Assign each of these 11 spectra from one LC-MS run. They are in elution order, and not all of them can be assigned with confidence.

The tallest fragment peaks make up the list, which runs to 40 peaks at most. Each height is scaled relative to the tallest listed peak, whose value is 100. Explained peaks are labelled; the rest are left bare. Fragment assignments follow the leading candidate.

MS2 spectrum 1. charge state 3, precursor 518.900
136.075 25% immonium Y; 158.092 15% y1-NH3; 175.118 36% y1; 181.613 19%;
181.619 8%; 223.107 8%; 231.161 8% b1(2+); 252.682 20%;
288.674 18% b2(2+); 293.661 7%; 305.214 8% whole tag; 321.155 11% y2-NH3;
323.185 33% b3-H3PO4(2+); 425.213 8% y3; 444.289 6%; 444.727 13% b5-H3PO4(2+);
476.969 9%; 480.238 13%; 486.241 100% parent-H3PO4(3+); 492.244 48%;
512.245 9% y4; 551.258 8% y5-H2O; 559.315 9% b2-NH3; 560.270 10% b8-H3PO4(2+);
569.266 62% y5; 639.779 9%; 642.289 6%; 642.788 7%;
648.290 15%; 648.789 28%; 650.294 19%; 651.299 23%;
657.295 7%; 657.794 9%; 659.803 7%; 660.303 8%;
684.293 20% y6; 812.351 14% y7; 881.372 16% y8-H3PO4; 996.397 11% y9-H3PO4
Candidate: [TMTpro]-RDS[Phospho]QDGSSYR, almost certain
Mods: a TMTpro tag on the N-terminus and phosphorylation on S3
Explained intensity: 61%
Backbone bonds with an ion: 8 of 9
From protein: LIM and SH3 domain protein 1 (LASP1, Q14847)
Location: 144-153

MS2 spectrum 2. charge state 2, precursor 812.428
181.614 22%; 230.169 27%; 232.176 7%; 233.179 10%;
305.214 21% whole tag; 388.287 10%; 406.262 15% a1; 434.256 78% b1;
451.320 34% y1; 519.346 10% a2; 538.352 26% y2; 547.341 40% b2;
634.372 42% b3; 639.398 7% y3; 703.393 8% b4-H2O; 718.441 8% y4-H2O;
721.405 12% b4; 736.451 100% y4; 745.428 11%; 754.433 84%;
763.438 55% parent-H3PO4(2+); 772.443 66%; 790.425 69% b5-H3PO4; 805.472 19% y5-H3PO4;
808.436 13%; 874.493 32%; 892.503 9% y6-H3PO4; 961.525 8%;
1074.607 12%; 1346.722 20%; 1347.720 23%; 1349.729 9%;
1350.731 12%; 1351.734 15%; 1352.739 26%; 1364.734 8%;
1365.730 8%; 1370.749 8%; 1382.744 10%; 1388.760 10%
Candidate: [TMTpro]-EISSS[Phospho]PTSK[TMTpro], almost certain
Mods: a TMTpro tag on the N-terminus, phosphorylation on S5 and a TMTpro tag on K9
Explained intensity: 55%
Backbone bonds with an ion: 8 of 8
From protein: Serine/arginine repetitive matrix protein 2 (SRRM2, Q9UQ35)
Location: 452-460

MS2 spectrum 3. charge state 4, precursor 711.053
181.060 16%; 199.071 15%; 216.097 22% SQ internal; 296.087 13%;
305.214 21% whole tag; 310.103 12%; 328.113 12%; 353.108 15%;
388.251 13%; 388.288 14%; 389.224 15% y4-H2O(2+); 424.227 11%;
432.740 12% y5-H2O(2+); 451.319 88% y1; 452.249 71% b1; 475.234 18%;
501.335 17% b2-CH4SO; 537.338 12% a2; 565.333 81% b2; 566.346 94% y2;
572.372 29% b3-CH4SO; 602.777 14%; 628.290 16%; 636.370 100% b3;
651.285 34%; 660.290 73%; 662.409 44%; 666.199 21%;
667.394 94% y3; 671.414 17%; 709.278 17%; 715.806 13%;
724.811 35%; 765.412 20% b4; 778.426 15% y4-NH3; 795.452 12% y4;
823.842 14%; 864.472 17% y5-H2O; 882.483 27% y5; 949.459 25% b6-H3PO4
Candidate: [TMTpro]-M[Oxidation]LAES[Phospho]DES[Phospho]GDEESVSQTDK[TMTpro], about even / [TMTpro]-M[Oxidation]LAES[Phospho]DESGDEES[Phospho]VSQTDK[TMTpro], less likely / [TMTpro]-M[Oxidation]LAES[Phospho]DESGDEESVS[Phospho]QTDK[TMTpro], less likely
Too few site-determining ions to place the modification firmly.
From protein: Oxysterol-binding protein 1 (OSBP, P22059)
Location: 186-204

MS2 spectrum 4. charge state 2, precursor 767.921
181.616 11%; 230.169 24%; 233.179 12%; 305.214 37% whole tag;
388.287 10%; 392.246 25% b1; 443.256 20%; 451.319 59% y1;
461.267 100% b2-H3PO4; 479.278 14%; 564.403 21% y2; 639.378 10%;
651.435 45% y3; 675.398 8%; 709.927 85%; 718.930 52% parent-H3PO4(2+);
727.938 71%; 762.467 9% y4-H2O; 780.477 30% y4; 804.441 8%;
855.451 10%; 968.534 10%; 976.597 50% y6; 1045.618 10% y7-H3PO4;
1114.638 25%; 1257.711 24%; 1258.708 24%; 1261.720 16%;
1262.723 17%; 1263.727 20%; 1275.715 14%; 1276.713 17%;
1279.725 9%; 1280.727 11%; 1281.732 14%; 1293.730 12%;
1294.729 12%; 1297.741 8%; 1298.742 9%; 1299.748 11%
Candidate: [TMTpro]-SS[Phospho]PVESLK[TMTpro], highly likely / [TMTpro]-SSPVES[Phospho]LK[TMTpro], less likely
Too few site-determining ions to place the modification firmly.
Mods: a TMTpro tag on the N-terminus, phosphorylation on S2 and a TMTpro tag on K8
Explained intensity: 45%
Backbone bonds with an ion: 6 of 7
From protein: Eukaryotic translation initiation factor 4E transporter (EIF4ENIF1, Q9NRA8)
Location: 77-84

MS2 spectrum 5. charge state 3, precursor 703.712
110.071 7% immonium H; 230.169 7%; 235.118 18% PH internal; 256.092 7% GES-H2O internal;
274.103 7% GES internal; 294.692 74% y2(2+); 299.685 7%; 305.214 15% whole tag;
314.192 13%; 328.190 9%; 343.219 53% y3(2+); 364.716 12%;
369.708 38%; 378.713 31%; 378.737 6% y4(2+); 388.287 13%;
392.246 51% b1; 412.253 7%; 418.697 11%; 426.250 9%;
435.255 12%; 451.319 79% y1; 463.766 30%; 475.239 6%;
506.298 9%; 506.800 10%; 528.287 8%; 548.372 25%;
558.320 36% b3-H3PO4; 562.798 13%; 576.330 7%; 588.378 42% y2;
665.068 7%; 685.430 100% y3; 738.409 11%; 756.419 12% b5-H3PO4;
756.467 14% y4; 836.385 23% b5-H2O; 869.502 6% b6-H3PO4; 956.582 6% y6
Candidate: [TMTpro]-SPS[Phospho]PTLGESLAPHK[TMTpro], highly likely / [TMTpro]-SPSPT[Phospho]LGESLAPHK[TMTpro], less likely
Too few site-determining ions to place the modification firmly.
Mods: a TMTpro tag on the N-terminus, phosphorylation on S3 and a TMTpro tag on K14
Explained intensity: 65%
Backbone bonds with an ion: 6 of 13
From protein: Pleckstrin homology-like domain family B member 1 (PHLDB1, Q86UU1)
Location: 518-531

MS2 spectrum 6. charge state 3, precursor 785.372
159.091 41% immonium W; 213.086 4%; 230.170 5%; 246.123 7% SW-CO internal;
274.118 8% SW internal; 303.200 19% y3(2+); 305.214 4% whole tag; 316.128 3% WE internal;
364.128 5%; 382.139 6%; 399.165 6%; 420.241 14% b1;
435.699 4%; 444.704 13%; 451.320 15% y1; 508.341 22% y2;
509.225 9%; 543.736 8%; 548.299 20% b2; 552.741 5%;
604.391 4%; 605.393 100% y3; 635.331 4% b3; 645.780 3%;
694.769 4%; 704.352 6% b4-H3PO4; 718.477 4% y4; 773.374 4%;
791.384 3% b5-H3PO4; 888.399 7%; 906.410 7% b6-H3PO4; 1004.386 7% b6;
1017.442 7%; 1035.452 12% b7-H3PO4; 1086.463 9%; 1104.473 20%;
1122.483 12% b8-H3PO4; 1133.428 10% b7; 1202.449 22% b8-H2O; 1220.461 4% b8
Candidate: [TMTpro]-DQSS[Phospho]SDESWETLPGK[TMTpro], more likely than not / [TMTpro]-DQSSS[Phospho]DESWETLPGK[TMTpro], less likely
Too few site-determining ions to place the modification firmly.
From protein: E3 ubiquitin-protein ligase Praja-2 (PJA2, O43164)
Location: 450-464

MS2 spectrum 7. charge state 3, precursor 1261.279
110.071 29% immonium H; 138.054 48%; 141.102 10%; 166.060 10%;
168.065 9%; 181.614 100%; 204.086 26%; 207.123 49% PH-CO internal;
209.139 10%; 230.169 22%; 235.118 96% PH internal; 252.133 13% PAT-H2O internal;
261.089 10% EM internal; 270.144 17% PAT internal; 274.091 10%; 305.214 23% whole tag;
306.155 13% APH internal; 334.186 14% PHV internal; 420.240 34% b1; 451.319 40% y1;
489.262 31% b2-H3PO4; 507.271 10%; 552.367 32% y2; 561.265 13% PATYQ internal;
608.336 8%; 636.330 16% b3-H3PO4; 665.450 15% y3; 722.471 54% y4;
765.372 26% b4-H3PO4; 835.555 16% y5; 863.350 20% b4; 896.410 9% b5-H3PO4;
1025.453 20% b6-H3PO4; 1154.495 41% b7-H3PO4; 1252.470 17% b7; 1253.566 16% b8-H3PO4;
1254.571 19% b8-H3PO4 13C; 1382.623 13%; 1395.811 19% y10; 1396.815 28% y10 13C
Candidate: [TMTpro]-DS[Phospho]FEMEEVQSTEGEAPHVPATYQLGLTK[TMTpro], almost certain
Mods: a TMTpro tag on the N-terminus, phosphorylation on S2 and a TMTpro tag on K28
Explained intensity: 73%
Backbone bonds with an ion: 9 of 27
From protein: Protein ITPRID2 (ITPRID2, P28290)
Location: 465-492

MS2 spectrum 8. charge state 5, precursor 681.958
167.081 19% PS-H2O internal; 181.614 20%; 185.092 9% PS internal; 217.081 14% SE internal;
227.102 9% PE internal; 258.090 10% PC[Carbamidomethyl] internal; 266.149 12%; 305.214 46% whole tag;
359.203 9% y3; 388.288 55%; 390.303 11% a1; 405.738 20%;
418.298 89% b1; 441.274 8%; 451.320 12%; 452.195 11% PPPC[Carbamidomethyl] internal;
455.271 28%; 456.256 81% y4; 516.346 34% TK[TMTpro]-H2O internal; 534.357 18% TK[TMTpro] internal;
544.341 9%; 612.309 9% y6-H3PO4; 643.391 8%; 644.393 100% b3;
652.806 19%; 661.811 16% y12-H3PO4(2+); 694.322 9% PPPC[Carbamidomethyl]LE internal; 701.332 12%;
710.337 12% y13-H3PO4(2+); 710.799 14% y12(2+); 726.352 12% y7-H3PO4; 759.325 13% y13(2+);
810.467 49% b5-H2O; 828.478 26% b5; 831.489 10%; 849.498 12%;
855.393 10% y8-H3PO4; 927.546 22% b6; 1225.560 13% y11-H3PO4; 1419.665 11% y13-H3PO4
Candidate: [TMTpro]-LPEPSVLSEVTK[TMTpro]PPPC[Carbamidomethyl]LENSS[Phospho]PPSR, more likely than not / [TMTpro]-LPEPSVLSEVTK[TMTpro]PPPC[Carbamidomethyl]LENS[Phospho]SPPSR, less likely
Too few site-determining ions to place the modification firmly.
From protein: Protein phosphatase 1 regulatory subunit 12C (PPP1R12C, Q9BZL4)
Location: 479-503

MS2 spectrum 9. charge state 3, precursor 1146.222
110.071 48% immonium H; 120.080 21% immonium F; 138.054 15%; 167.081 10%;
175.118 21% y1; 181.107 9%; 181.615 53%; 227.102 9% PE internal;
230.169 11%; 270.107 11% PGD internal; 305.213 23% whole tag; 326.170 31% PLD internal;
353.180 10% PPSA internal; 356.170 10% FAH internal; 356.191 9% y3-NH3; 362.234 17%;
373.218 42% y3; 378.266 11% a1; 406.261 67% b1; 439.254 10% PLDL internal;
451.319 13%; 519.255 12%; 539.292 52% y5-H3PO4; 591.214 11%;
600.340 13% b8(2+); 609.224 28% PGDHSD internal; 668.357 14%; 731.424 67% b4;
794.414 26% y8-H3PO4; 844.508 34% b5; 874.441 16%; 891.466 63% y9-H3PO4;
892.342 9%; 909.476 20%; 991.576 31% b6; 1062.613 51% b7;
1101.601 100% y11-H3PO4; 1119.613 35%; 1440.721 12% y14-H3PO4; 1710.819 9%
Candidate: [TMTpro]-TPLDLFAHFGPEPGDHSDPLPPSAPS[Phospho]PTR, highly likely
Mods: a TMTpro tag on the N-terminus and phosphorylation on S26
Explained intensity: 76%
Backbone bonds with an ion: 8 of 28
From protein: Zinc finger protein 687 (ZNF687, Q8N1G0)
Location: 158-186

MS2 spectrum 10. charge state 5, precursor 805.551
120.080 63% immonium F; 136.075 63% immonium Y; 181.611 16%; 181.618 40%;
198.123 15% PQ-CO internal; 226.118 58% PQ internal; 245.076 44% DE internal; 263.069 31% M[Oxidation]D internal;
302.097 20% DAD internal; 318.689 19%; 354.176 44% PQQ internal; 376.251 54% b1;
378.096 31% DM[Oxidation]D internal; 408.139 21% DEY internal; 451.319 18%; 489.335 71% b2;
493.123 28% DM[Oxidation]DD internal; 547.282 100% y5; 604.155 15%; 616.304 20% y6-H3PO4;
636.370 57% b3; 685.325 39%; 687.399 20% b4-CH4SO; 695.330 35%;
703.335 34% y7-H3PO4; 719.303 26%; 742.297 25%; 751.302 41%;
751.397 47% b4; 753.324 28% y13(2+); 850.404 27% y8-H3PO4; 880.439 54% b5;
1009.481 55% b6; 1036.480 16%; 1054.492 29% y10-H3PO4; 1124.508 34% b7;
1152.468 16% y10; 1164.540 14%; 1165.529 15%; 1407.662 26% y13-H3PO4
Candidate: [TMTpro]-ALM[Oxidation]DEEDM[Oxidation]DDVVDADEYLIPQQGFFSS[Phospho]PSTSR, highly likely
Mods: a TMTpro tag on the N-terminus, oxidation on M3, oxidation on M8 and phosphorylation on S27
Explained intensity: 77%
Backbone bonds with an ion: 10 of 31
From protein: Epidermal growth factor receptor (EGFR, P00533)
Location: 1000-1031

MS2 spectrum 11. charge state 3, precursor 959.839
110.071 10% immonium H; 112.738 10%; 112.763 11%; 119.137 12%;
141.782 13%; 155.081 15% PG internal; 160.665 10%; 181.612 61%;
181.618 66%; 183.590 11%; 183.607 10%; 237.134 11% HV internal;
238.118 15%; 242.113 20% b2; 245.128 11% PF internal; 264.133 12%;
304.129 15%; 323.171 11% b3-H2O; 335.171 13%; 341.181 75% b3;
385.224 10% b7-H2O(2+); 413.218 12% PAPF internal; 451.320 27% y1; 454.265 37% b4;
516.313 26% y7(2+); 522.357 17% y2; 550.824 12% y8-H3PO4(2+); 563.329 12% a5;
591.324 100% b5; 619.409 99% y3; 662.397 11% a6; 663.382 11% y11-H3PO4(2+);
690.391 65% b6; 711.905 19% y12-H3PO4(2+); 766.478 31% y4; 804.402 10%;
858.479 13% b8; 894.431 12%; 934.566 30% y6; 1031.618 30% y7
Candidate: [Acetyl]-AQVLHVPAPFPGTPGPAS[Phospho]PPAFPAK[TMTpro], almost certain
Mods: acetylation on the N-terminus, phosphorylation on S18 and a TMTpro tag on K25
Explained intensity: 72%
Backbone bonds with an ion: 12 of 24
From protein: KN motif and ankyrin repeat domain-containing protein 2 (KANK2, Q63ZY3)
Location: 2-26

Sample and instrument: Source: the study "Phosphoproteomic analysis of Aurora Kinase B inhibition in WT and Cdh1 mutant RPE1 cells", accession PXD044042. Species: Homo sapiens. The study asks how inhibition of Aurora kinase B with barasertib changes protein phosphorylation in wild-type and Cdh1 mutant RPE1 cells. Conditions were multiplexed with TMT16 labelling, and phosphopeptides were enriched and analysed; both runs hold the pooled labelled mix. Sample conditions: strain: RPE1; material: cells; tmt mix: wild type and Cdh1 mutant, barasertib and untreated. Digestion was done with trypsin. MS2 spectra: HCD, acquired on Orbitrap Eclipse.